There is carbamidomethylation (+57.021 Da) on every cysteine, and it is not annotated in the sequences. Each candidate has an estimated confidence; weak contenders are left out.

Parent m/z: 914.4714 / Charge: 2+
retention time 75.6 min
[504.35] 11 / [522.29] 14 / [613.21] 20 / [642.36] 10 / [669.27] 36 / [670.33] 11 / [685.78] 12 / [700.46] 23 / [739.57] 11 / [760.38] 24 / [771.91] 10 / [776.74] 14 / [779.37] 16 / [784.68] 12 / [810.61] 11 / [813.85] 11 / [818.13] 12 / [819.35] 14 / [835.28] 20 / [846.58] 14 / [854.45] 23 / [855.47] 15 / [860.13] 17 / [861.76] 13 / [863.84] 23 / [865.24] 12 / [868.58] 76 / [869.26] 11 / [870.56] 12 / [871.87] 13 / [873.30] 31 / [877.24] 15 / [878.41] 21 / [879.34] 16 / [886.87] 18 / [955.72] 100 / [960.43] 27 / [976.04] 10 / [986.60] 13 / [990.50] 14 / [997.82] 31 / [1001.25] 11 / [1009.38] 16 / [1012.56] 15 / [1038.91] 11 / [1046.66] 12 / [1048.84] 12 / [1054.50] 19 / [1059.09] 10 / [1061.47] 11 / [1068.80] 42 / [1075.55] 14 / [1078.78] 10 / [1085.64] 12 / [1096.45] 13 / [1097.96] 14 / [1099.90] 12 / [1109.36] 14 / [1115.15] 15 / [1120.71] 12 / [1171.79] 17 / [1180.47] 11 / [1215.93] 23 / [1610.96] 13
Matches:
- (+27.99)-YM(+15.99)NCFLSPLLTLLAK - probable
Chemical formula: C84H134N18O23S2
Explained intensity: 31%
Observed mass: 1826.928 Da
Ion assignments: {"y8": 868.58, "y9 +S": 955.72, "y10 +L": 1068.80, "y11 +F": 1215.93, "b4": 613.21, "b5 +F": 760.38, "b6 +L": 873.30, "b7 +S": 960.43, "b13": 1610.96}

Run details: In terms of species, the sample is from Rattus norvegicus. Sample conditions: material: brain membranes; extract: affinity purified protein complexes, in-gel tryptic digest. The proteins had been digested by trypsin. The mass spectrometer was LTQ Orbitrap Elite. Expect fragment mass errors of up to 0.5 m/z.